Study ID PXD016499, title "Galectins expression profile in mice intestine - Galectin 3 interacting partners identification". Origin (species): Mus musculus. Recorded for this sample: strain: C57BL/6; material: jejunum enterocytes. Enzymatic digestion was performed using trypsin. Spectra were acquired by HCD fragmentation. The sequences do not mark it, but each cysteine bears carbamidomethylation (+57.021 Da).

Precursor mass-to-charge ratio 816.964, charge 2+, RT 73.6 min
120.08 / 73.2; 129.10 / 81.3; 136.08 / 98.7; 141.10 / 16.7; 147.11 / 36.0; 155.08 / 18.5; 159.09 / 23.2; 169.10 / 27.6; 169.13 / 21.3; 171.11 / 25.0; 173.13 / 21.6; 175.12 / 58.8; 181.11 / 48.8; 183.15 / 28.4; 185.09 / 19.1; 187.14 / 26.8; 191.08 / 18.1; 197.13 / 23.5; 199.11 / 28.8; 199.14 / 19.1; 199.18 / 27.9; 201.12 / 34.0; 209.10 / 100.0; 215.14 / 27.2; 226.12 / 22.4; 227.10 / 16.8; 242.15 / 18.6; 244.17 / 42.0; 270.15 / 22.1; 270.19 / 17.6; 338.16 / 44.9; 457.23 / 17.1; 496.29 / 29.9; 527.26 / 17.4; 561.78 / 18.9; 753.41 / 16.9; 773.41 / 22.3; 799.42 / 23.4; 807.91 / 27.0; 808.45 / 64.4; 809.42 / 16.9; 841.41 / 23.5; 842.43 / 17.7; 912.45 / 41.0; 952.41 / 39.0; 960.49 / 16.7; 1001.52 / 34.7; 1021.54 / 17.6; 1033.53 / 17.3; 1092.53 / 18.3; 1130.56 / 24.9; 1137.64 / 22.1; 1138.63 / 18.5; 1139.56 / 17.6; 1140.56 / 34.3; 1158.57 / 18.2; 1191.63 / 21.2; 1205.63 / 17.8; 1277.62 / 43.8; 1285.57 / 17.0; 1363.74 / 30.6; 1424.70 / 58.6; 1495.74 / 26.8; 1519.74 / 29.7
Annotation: 159.09 is Imm-W, 175.12 is y1, 270.19 is b2, 496.29 is b4, 808.45 is p-17^2, 1137.64 is y10, 1363.74 is y12
ID: RIPEPELWLAVGPR (high, 90%)
Modified residues: none
Formula: C76H121N21O19
Calculated mass: 1631.9148 Da
Backbone bonds with an ion: 3 of 13
Neutral mass: 1631.913 Da
Order taken from the database: R1-I2, P3-E4, P5-P13